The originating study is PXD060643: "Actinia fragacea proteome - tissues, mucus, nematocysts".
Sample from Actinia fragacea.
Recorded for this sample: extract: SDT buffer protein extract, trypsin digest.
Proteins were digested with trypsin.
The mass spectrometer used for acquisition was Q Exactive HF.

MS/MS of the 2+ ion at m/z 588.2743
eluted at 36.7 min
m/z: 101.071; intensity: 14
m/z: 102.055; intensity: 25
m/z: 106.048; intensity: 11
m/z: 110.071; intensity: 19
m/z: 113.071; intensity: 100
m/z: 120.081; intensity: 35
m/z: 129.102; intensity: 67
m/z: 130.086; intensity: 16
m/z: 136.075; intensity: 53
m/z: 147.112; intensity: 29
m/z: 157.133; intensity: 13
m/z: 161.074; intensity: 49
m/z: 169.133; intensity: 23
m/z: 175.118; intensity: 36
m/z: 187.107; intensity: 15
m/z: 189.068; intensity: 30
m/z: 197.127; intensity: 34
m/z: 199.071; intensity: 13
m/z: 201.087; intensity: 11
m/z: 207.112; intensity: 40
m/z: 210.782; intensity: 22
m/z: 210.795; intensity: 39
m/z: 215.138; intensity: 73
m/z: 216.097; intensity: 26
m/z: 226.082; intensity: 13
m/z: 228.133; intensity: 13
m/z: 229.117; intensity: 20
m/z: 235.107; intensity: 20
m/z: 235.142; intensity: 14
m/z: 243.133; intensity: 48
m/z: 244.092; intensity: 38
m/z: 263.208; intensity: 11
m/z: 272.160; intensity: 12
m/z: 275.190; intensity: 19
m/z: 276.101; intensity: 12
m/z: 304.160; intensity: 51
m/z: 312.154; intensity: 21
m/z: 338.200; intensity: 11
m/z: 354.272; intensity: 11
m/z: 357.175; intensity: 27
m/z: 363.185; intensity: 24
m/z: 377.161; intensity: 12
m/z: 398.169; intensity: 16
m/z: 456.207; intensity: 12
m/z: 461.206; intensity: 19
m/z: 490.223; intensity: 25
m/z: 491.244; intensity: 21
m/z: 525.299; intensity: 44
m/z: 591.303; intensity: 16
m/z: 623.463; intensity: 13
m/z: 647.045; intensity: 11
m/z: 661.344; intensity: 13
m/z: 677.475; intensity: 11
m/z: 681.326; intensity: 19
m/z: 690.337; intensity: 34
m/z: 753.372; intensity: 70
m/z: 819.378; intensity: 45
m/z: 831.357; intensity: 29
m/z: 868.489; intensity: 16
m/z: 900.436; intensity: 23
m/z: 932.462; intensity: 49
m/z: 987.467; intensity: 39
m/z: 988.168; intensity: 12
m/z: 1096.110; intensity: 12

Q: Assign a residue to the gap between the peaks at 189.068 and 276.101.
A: That is a gap of 87.033, so it matches serine (S) (residue mass 87.032).

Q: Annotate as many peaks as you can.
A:
147.112: y1
363.185: y3
491.244: y4
753.372: y6
900.436: y7
987.467: y8
189.068: b2
276.101: b3
129.102: y1-H2O
130.086: y1-NH3
161.074: a2
398.169: SFY internal
101.071: immonium Q
120.081: immonium F
136.075: immonium Y

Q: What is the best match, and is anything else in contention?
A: GMSFYVQTDK
Confidence: 99%

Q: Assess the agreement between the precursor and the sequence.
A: The deviation from the calculated m/z of 588.2737 is +1.0 ppm.

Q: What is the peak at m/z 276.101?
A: m/z 276.101 is assigned as b3, that is, the first 3 residues (GMS), charge 1+.

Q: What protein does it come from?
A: CD109 antigen (LOC116299474, A0A6P8I7L3, Actinia tenebrosa), residues 124 to 133.

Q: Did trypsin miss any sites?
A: Missed sites: 0.